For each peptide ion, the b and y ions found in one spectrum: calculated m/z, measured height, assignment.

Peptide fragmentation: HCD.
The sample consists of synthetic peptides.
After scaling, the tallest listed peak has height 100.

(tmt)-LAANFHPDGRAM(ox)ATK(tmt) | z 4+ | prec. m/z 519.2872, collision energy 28
m=343.254 i=1.5 = b1
m=376.276 i=4.5 = y1
m=397.883 i=6.1 = y9 3+
m=414.291 i=3.0 = b2
m=442.253 i=19.7 = b6 2+
m=443.570 i=6.1 = y10 3+
m=477.323 i=4.5 = y2
m=485.328 i=6.1 = b3
m=490.281 i=19.7 = y7 2+
m=490.779 i=21.2 = b7 2+
m=547.795 i=6.1 = y8 2+
m=548.293 i=9.1 = b8 2+
m=596.321 i=100.0 = y9 2+
m=599.371 i=30.3 = b4
m=664.851 i=3.0 = y10 2+
m=746.440 i=40.9 = b5
m=883.499 i=1.5 = b6

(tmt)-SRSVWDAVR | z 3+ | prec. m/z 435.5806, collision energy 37
m=175.119 i=88.0 = y1
m=237.155 i=18.0 = b2 2+
m=274.187 i=4.0 = y2
m=280.671 i=7.0 = b3 2+
m=317.202 i=3.0 = b1
m=330.206 i=3.0 = b4 2+
m=345.224 i=46.0 = y3
m=423.245 i=4.0 = b5 2+
m=460.251 i=33.0 = y4
m=473.303 i=7.0 = b2
m=480.759 i=100.0 = b6 2+
m=494.770 i=1.0 = y8 2+
m=516.277 i=20.0 = b7 2+
m=565.811 i=8.0 = b8 2+
m=646.331 i=29.0 = y5
m=745.399 i=6.0 = y6
m=832.431 i=8.0 = y7
m=960.510 i=8.0 = b6
m=1031.547 i=4.0 = b7

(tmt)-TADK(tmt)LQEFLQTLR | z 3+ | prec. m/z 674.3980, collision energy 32
m=175.119 i=55.6 = y1
m=288.203 i=6.2 = y2
m=331.218 i=12.3 = b1
m=389.251 i=4.9 = y3
m=402.255 i=6.2 = b2
m=437.774 i=18.5 = b4 2+
m=494.316 i=21.0 = b5 2+
m=517.282 i=61.7 = b3
m=558.345 i=30.9 = b6 2+
m=622.866 i=53.1 = b7 2+
m=630.393 i=6.2 = y5
m=696.400 i=37.0 = b8 2+
m=752.956 i=100.0 = y10 2+
m=777.462 i=13.6 = y6
m=810.470 i=6.2 = y11 2+
m=816.972 i=22.2 = b10 2+
m=845.988 i=17.3 = y12 2+
m=867.496 i=14.8 = b11 2+
m=906.504 i=8.6 = y7
m=924.038 i=13.6 = b12 2+
m=1034.563 i=7.4 = y8
m=1147.647 i=3.7 = y9

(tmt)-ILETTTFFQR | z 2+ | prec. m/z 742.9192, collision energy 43
m=175.119 i=93.0 = y1
m=303.178 i=16.0 = y2
m=343.254 i=100.0 = b1
m=450.246 i=13.0 = y3
m=456.338 i=40.0 = b2
m=585.381 i=50.0 = b3
m=597.314 i=13.0 = y4
m=686.429 i=23.0 = b4
m=698.362 i=8.0 = y5
m=787.476 i=20.0 = b5
m=799.410 i=8.0 = y6
m=888.524 i=20.0 = b6
m=900.457 i=21.0 = y7
m=1029.500 i=12.0 = y8
m=1035.592 i=5.0 = b7
m=1142.584 i=25.0 = y9
m=1182.661 i=2.0 = b8